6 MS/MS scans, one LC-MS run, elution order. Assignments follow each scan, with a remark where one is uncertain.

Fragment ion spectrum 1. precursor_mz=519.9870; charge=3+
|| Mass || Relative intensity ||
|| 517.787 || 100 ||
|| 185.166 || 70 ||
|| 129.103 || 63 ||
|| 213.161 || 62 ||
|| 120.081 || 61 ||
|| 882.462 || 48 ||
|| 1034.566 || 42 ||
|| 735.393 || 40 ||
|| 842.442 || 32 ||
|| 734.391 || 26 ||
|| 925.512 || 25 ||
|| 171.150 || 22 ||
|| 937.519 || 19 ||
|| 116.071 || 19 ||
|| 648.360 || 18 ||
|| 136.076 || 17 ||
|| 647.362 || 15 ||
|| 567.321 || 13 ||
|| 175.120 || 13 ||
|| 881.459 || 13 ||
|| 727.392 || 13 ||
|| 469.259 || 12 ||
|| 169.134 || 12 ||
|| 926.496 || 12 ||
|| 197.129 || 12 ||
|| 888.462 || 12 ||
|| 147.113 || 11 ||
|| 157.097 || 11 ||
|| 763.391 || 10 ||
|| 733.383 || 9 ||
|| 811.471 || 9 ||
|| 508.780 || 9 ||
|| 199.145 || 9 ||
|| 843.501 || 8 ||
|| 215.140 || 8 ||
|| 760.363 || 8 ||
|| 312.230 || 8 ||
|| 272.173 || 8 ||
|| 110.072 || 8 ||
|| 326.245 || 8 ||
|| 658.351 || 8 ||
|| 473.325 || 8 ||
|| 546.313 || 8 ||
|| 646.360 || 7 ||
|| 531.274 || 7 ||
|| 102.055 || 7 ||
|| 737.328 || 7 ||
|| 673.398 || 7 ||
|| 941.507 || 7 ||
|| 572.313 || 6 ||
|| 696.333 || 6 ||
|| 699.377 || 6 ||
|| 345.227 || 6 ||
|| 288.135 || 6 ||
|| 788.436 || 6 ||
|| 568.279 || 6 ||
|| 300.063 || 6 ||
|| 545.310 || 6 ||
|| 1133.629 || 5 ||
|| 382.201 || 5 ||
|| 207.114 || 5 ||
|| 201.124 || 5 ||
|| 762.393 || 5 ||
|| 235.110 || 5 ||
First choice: LVLVVPPDHELAKK, highly likely
Peak assignments:
102.055	E immonium
110.072	H immonium
129.103	y1-H2O
147.113	y1
185.166	a2
213.161	b2
312.230	internal VLV
326.245	b3
469.259	y8(2+)
508.780	y9-H2O(2+)
517.787	y9(2+)
567.321	y10(2+)
673.398	y12(2+)
937.519	y8
1034.566	y9
1133.629	y10
Another precursor seems to contribute: VVDLREVNP [z=2] - y1 116.071, b2 199.145, b7 811.471, y7 842.442, b8 925.512, y8 941.507

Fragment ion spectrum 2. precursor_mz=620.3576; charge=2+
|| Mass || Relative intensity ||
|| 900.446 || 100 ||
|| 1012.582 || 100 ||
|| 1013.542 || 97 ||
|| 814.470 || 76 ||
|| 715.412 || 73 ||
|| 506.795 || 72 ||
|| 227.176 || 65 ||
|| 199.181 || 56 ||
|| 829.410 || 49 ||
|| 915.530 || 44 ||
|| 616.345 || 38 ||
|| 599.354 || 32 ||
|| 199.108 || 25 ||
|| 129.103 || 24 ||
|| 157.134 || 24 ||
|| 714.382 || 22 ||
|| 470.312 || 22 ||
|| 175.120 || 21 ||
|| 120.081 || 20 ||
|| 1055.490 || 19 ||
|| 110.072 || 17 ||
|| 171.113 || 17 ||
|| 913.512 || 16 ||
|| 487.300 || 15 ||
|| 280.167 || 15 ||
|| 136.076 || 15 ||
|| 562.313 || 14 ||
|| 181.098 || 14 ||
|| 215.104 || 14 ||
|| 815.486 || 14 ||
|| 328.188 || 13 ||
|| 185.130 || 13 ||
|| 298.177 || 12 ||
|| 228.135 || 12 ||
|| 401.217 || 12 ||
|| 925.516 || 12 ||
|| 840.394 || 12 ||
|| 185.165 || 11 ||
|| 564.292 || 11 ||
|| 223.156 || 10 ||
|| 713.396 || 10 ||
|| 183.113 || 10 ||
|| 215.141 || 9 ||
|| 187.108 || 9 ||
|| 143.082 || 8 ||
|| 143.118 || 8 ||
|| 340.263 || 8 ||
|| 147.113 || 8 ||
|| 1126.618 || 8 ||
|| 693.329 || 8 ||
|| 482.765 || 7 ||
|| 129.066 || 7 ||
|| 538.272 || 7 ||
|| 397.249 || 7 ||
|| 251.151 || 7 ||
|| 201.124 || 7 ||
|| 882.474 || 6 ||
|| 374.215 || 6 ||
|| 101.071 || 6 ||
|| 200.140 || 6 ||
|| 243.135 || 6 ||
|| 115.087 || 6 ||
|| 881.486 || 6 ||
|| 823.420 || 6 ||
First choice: GAVPTVVELQAR, almost certain
Peak assignments:
101.071	a2
129.066	b2
175.120	y1
200.140	a3
228.135	b3
280.167	internal VPT-H2O
298.177	internal VPT
328.188	internal VVE
374.215	y3
397.249	internal VPTV
487.300	y4
506.795	y9(2+)
616.345	y5
715.412	y6
915.530	y8
1012.582	y9

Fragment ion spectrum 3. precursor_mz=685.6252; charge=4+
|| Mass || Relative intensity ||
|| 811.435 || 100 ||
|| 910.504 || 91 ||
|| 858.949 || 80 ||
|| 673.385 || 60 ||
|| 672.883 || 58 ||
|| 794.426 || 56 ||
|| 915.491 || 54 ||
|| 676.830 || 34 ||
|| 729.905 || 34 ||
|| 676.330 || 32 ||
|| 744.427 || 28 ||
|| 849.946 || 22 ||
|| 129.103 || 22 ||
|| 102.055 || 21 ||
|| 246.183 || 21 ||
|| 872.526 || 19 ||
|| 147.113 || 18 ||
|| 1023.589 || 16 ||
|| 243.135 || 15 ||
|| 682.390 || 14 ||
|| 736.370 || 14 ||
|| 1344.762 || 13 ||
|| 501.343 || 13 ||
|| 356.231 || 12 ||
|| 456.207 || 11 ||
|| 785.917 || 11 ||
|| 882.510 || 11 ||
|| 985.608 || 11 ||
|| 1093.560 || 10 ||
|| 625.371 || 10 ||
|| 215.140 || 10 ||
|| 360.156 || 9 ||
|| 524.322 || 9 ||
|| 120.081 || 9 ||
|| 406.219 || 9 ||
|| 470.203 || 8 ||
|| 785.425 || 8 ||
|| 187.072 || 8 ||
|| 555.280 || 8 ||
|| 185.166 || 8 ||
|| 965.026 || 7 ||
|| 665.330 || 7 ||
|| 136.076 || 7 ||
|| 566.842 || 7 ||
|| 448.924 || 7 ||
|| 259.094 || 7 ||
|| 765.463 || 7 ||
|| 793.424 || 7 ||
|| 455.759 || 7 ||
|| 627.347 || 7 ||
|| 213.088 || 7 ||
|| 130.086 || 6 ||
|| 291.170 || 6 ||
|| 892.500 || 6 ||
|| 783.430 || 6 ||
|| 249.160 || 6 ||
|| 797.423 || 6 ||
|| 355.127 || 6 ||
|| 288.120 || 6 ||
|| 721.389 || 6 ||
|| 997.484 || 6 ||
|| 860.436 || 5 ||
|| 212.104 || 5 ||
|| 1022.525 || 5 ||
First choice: KLNPATGEVLEENPDFLKAGDAAIVK, almost certain
Peak assignments:
102.055	E immonium
120.081	F immonium
129.103	y1-H2O
130.086	y1-NH3
147.113	y1
187.072	internal GE
212.104	internal NP
213.088	internal PD
215.140	internal LE-CO
243.135	internal LE
246.183	y2
259.094	internal EE
288.120	internal TGE
356.231	b3
360.156	internal PDF
406.219	b8(2+)
448.924	y13(3+)
455.759	b9(2+)
501.343	y5
524.322	b5
555.280	internal PATGEV
566.842	y11(2+)
625.371	b6
672.883	y13(2+)
673.385	y7
682.390	b7
721.389	y14-NH3(2+)
729.905	y14(2+)
744.427	y8
785.425	y15-H2O(2+)
785.917	y15-NH3(2+)
793.424	b8-H2O
794.426	y15(2+)
811.435	b8
849.946	y16-H2O(2+)
858.949	y16(2+)
872.526	y9
882.510	a9
892.500	b9-H2O
910.504	b9
915.491	y17(2+)
965.026	y18(2+)
985.608	y10
1023.589	b10
1344.762	y13
Another precursor seems to contribute: QPFGGFAMSGVGSK [z=2] - y3 291.170, y7 665.330, y8 736.370, y11 997.484

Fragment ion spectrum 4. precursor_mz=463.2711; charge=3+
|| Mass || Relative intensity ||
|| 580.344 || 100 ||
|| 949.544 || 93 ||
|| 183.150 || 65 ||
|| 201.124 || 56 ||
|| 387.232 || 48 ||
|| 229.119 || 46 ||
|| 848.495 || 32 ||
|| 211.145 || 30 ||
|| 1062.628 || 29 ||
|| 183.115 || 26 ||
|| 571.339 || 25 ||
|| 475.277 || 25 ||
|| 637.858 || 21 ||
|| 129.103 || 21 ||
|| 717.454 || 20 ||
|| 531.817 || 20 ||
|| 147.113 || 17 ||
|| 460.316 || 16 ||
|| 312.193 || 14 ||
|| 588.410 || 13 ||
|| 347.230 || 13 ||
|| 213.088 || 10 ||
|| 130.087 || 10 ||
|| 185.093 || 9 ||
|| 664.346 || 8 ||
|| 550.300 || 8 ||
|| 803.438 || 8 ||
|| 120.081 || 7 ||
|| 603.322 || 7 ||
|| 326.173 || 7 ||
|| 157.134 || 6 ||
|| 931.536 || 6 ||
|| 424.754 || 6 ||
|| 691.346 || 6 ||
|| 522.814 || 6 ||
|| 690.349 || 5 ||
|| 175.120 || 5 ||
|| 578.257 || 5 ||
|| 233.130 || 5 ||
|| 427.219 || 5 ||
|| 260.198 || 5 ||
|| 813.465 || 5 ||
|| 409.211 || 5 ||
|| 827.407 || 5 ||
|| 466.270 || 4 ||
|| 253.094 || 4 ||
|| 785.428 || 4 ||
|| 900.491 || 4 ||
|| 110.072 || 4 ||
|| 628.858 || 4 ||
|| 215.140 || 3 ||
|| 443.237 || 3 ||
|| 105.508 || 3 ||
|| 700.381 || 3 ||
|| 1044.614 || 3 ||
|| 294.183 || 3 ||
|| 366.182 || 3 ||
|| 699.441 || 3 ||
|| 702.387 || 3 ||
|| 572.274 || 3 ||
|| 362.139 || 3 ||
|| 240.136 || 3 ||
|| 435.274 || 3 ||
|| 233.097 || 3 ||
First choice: IDPLTMEKLSLK, about even; alternatively IDPLTMEKLSIK, about even
I/L variants: identical fragment masses.
Peak assignments for the first candidate:
129.103	y1-H2O
130.087	y1-NH3
147.113	y1
183.150	internal PL-CO
185.093	internal DP-CO
201.124	a2
211.145	internal PL
213.088	internal DP
215.140	internal LT
229.119	b2
233.097	internal TM
260.198	y2
294.183	internal PLT-H2O
312.193	internal PLT
326.173	b3
347.230	y3
362.139	internal TME
387.232	y10(3+)
424.754	y7(2+)
427.219	internal DPLT
443.237	internal PLTM
460.316	y4
466.270	y8-H2O(2+)
475.277	y8(2+)
522.814	y9-H2O(2+)
531.817	y9(2+)
571.339	y10-H2O(2+)
572.274	internal PLTME
580.344	y10(2+)
588.410	y5
628.858	y11-H2O(2+)
637.858	y11(2+)
699.441	y6-H2O
717.454	y6
848.495	y7
931.536	y8-H2O
949.544	y8
1044.614	y9-H2O
1062.628	y9

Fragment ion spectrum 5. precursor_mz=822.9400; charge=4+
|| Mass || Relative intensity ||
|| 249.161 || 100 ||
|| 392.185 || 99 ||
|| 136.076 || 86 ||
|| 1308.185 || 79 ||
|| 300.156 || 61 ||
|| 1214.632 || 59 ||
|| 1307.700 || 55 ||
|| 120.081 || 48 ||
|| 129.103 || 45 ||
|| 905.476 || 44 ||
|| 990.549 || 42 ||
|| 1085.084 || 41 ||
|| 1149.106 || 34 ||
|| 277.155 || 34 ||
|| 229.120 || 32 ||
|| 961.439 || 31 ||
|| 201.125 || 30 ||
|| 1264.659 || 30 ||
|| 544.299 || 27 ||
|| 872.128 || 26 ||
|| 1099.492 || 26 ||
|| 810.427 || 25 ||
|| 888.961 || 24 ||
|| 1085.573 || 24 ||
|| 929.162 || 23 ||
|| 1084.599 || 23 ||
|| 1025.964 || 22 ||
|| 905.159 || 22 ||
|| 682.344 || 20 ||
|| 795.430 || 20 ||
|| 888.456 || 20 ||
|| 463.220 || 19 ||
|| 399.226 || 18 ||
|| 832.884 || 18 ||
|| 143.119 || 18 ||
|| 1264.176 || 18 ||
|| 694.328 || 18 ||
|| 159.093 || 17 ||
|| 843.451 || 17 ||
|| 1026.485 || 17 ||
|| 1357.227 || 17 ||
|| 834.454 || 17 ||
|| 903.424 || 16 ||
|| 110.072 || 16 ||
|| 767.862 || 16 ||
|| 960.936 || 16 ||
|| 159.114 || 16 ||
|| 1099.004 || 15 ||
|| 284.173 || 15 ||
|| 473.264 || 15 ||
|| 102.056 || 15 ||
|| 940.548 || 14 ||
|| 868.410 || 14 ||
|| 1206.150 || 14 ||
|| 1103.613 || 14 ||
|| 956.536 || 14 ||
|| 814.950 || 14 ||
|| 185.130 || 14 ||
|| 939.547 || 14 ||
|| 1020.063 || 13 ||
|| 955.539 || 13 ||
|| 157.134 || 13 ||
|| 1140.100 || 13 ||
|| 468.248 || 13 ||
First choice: LYDLAVSVMEEESAEKELSLIDKWLLHK, highly likely
Peak assignments:
102.056	E immonium
110.072	H immonium
129.103	y1-H2O
136.076	Y immonium
159.093	W immonium
249.161	a2
277.155	b2
284.173	y2
300.156	internal DLA
392.185	b3
399.226	internal DLAV
463.220	internal YDLA
843.451	b8-H2O
872.128	y22(3+)
905.159	y23(3+)
939.547	y7
940.548	y7 iso1
955.539	y16(2+)
1020.063	y17(2+)
1084.599	y18(2+)
1140.100	y19-H2O(2+)
1149.106	y19(2+)
1214.632	y20(2+)
1264.176	y21(2+)
1307.700	y22(2+)
1357.227	y23(2+)

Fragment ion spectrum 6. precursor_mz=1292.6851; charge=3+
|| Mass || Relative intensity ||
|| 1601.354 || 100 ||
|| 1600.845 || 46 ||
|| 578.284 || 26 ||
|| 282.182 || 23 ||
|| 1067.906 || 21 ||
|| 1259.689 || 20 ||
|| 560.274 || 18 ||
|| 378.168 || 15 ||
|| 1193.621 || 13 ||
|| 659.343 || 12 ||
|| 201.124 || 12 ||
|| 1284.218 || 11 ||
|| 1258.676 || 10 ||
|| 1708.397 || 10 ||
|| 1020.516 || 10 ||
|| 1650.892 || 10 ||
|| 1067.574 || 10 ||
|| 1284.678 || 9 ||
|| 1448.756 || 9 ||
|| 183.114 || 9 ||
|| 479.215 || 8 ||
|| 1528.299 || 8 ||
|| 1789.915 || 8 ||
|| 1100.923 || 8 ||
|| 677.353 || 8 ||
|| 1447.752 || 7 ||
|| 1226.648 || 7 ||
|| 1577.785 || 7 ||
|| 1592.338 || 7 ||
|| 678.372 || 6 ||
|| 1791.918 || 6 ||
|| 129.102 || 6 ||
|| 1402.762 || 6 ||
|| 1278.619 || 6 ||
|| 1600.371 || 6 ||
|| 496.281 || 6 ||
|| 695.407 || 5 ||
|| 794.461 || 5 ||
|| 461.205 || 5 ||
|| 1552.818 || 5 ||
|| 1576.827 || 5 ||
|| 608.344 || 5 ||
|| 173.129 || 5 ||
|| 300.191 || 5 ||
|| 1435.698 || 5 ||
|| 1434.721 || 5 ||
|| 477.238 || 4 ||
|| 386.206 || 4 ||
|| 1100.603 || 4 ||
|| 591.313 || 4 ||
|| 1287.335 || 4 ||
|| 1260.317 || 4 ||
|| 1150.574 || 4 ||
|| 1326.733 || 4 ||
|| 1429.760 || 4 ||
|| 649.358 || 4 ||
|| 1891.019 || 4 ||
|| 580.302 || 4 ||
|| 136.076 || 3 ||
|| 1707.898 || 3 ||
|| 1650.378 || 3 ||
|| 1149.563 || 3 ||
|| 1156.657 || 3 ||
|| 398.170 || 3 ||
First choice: VTVYDVPANDLIAKLAEKLKEMGVEEPEWTNFVK, about even
Peak assignments:
129.102	y1-H2O
136.076	Y immonium
173.129	a2
183.114	b2-H2O
201.124	b2
282.182	b3-H2O
300.191	b3
378.168	internal VYD
398.170	internal PAND
477.238	internal VYDV
479.215	internal TVYD
560.274	b5-H2O
578.284	b5
591.313	y5-NH3
608.344	y5
649.358	a6
659.343	b6-H2O
677.353	b6
1020.516	y8
1149.563	y9
1150.574	y9 iso1
1278.619	y10

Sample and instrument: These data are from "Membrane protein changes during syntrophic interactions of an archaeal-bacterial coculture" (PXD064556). Species in the dataset: Nitratidesulfovibrio vulgaris str. Hildenborough and Methanococcus maripaludis S2. Recorded for this sample: material: whole cells; medium: CCMA medium, anaerobic, 37 °C; time: stationary phase. Digested with trypsin. MS instrument: Orbitrap Exploris 480 | fragmentation: HCD.